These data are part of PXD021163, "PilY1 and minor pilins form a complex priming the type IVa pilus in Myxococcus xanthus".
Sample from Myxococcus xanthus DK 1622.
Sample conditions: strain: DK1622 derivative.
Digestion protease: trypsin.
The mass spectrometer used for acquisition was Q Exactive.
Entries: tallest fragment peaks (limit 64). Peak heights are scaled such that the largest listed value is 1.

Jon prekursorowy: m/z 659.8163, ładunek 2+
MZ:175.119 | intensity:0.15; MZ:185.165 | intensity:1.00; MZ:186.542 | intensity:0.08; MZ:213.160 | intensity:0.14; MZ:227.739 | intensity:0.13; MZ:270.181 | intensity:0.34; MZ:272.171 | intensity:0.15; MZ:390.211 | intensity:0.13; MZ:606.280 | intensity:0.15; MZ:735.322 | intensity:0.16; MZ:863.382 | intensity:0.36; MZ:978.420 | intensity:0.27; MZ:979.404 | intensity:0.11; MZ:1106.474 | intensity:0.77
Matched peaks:
175.119 → y1 +R
390.211 → y4 +GSA
606.280 → y6 +SE
735.322 → y7 +E
863.382 → y9 +GA
978.420 → y10 +D
1106.474 → y12 +GA
213.160 → b2 +LV
270.181 → b3 +G
185.165 → a2
Top candidate: LVGADGAESEGSAR
Estimated confidence: firm, 99%
Modifications: none | Formula: C52H87N17O23 | Error: +1.5 ppm | Share of listed intensity explained: 88% | Bond coverage: 8 of 13 | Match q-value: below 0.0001 | Protein: Cytochrome c domain-containing protein (MXAN_1332, Q1DCN4) | Precursor neutral mass: 1317.618 Da | Residues the ladder does not order: L1-V2, G6-A7, S9-E10, G11-A13